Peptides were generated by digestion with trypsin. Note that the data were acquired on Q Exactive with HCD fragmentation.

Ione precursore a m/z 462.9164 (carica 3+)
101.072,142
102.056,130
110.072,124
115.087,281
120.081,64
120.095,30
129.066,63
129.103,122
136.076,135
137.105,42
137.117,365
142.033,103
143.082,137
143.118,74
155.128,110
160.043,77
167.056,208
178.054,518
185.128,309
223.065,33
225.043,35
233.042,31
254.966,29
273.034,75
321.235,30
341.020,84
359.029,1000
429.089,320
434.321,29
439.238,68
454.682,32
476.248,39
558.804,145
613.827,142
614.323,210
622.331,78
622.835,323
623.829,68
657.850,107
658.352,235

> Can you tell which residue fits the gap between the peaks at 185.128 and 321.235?
Here the gap is 136.107, a match for lysine (K) with a heavy SILAC label with its residue mass of 136.109.

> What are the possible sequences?
AAQER(+10.01)EEELK(+8.01)R(+10.01) 0.99

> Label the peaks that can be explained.
101.072 imm Q | 102.056 imm E | 115.087 a2 | 143.082 b2 | 185.128 y1 | 321.235 y2 | 434.321 y3 | 439.238 y10^3+ | 558.804 y8^2+ | 613.827 y9-18^2+ | 614.323 y9-17^2+ | 622.835 y9^2+ | 658.352 y10^2+